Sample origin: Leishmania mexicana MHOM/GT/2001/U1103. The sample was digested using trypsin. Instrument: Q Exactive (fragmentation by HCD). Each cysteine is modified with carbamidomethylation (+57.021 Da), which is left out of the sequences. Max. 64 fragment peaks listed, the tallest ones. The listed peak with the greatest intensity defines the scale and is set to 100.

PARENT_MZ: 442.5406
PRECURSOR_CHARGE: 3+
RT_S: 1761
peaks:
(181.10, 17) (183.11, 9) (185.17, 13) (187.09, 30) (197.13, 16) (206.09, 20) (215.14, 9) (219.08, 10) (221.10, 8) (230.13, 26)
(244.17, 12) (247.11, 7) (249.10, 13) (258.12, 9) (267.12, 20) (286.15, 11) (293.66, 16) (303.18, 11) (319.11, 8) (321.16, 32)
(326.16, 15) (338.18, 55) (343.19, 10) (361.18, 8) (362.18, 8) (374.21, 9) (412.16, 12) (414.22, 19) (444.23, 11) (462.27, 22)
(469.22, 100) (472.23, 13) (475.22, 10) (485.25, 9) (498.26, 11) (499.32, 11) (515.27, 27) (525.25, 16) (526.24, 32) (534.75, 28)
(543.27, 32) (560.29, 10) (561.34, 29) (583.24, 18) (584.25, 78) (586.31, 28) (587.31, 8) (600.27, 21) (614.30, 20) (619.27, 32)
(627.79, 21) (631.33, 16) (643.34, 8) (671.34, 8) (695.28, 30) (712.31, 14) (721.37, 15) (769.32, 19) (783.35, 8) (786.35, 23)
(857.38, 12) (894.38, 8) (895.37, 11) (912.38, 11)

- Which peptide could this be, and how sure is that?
  AWREAQDMYR - 0.99

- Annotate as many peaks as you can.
  230.13	a2
258.12	b2
286.15	internal RE
321.16	y2-NH3
338.18	y2
343.19	internal WR
414.22	b3
469.22	y3
472.23	internal WRE
485.25	internal REAQ
515.27	a4
525.25	b4-H2O
526.24	b4-NH3
534.75	y8^2+
543.27	b4
584.25	y4
614.30	b5
619.27	y9-NH3^2+
627.79	y9^2+
695.28	y5-NH3
712.31	y5
783.35	y6
857.38	b7
894.38	y7-H2O
895.37	y7-NH3
912.38	y7